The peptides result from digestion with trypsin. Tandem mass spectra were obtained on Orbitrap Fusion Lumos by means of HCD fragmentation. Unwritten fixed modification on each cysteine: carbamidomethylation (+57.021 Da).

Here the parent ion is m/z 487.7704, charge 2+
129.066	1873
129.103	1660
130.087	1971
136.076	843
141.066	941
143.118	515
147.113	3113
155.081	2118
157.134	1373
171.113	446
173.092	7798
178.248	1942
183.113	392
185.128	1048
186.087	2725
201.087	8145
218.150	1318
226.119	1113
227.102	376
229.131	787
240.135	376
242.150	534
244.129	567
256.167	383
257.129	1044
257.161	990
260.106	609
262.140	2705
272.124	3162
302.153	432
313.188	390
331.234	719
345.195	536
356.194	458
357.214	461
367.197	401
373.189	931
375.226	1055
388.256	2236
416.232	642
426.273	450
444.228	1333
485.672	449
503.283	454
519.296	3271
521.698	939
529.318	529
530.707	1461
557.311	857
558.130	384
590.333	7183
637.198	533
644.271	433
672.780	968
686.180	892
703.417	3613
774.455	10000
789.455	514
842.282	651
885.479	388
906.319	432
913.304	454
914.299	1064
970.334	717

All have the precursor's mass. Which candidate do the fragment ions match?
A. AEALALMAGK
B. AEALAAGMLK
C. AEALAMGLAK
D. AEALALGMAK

AEALAMGLAK, listed as C.

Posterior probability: 0.99
Fragment matches: y1-H2O (129.103), y1-NH3 (130.087), int. GL-CO (143.118), y1 (147.113), int. AL-CO (157.134), int. GL (171.113), a2 (173.092), int. AL (185.128), b2 (201.087), y2 (218.150), int. GLA (242.150), a3 (244.129), int. ALA (256.167), int. AMG (260.106), b3 (272.124), int. MGL (302.153), y3 (331.234), b4-H2O (367.197), int. LAMG (373.189), y4 (388.256), y5 (519.296), y6 (590.333), y7 (703.417), y8 (774.455), y9-H2O (885.479)